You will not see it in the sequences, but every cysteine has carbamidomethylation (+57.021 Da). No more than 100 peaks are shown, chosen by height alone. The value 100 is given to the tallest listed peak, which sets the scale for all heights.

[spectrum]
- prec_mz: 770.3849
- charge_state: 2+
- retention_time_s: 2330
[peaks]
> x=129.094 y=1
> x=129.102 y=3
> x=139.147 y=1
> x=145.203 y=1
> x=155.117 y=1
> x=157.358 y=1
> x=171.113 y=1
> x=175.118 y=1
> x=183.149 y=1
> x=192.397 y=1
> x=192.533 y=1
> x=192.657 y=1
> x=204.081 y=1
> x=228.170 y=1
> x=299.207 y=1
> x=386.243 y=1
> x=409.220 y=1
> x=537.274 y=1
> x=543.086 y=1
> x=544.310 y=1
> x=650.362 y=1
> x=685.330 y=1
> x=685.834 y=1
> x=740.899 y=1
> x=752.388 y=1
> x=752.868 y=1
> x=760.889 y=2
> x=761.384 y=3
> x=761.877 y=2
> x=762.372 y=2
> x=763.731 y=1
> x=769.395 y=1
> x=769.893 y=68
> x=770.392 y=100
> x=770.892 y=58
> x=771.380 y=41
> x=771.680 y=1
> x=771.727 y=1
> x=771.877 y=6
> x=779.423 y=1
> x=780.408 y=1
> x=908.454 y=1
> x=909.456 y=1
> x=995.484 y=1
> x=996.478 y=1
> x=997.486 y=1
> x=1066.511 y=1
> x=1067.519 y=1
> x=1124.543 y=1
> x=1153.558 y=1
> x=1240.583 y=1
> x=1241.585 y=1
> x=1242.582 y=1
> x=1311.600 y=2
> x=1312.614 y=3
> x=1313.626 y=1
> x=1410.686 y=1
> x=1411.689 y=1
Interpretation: KVASSASEELQSFR isolated at M+1 - 90%
Modified residues: none
Calculated monoisotopic mass: 1537.7736 Da
Species: Homo sapiens
Stretches of unproven order: S12-F13
Matched peaks: 171.113 int VA, 175.118 y1, 228.170 b2, 299.207 b3, 386.243 b4, 409.220 y3, 537.274 y4, 544.310 b6, 650.362 y5, 760.889 p-H2O^2, 761.384 p-NH3^2, 762.372 y6-NH3, 769.893 p^2, 770.392 p^2 13C, 770.892 p^2 13C2, 908.454 y7, 909.456 y7 13C, 995.484 y8, 1066.511 y9, 1067.519 y9 13C, 1153.558 y10, 1240.583 y11, 1241.585 y11 13C, 1242.582 y11 13C2, 1311.600 y12, 1312.614 y12 13C, 1313.626 y12 13C2, 1410.686 y13, 1411.689 y13 13C

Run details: Source species: Homo sapiens. Proteins were proteolysed with trypsin. Tandem mass spectra were obtained by HCD.